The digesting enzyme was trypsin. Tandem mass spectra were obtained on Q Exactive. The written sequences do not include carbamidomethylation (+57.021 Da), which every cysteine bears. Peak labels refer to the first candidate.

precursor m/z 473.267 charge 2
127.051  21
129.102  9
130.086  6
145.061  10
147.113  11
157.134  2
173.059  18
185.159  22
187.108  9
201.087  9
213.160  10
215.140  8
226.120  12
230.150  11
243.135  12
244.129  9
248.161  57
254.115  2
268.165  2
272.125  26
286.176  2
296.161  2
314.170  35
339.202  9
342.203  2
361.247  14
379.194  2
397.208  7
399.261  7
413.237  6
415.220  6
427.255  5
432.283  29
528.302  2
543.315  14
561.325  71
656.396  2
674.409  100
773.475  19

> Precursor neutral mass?
944.519 Da [(m/z − 1.00728) × 2].

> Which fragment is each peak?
{"y1": 147.113, "y2": 248.161, "y3": 361.247, "y4": 432.283, "y5": 561.325, "y6": 674.409, "y7": 773.475, "b2": 173.059, "b3": 272.125, "y1-H2O": 129.102, "y1-NH3": 130.086, "y2-H2O": 230.150, "y5-H2O": 543.315, "y6-H2O": 656.396, "b3-H2O": 254.115, "a2": 145.061, "a3": 244.129, "EA internal": 201.087, "VL internal": 213.160, "IT internal": 215.140, "LE internal": 243.135, "AIT-H2O internal": 268.165, "AIT internal": 286.176, "LEA-H2O internal": 296.161, "LEA internal": 314.170, "VLE internal": 342.203, "VLEA internal": 413.237, "EAIT internal": 415.220, "LEAI internal": 427.255}

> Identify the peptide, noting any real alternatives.
GDVLEAITK - near certain

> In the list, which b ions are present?
b2 and b3.